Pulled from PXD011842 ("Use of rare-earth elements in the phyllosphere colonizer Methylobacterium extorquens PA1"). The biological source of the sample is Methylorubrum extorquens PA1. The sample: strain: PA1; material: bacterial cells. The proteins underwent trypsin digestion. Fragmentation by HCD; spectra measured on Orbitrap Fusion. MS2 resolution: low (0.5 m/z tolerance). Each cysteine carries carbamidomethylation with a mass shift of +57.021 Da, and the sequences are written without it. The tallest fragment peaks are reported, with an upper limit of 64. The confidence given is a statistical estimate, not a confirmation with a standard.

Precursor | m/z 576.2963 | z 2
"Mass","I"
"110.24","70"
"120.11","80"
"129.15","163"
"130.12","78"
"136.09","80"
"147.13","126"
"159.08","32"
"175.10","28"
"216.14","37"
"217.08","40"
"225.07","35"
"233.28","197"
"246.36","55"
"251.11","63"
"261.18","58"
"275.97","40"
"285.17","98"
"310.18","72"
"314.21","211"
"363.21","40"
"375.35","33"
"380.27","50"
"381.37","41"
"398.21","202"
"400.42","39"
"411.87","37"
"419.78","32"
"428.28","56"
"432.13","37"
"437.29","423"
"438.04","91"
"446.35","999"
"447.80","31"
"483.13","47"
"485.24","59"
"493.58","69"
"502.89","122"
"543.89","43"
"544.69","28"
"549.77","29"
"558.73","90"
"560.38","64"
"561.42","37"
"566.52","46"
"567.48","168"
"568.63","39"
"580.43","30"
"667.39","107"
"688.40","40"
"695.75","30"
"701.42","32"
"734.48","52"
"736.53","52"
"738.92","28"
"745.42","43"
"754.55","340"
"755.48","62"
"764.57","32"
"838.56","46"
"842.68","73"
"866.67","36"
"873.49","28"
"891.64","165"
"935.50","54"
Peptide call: FLHSTGQAYK (prob. 99%)
PTMs: none | Theoretical neutral mass: 1150.5771 Da | Precursor error: +0.8 ppm | Bonds covered: 6 of 9
Marked peaks:
110.24 immonium H
129.15 y(1)-H2O
136.09 immonium Y
147.13 y(1)
233.28 a(2)
261.18 b(2)
310.18 y(2)
363.21 y(3)-H2O
380.27 b(3)-H2O
398.21 b(3)
437.29 y(8)-H2O^2
446.35 y(8)^2
485.24 b(4)
502.89 y(9)^2
567.48 p-H2O^2
667.39 y(6)
754.55 y(7)
755.48 y(7) M+1
873.49 y(8)-H2O
891.64 y(8)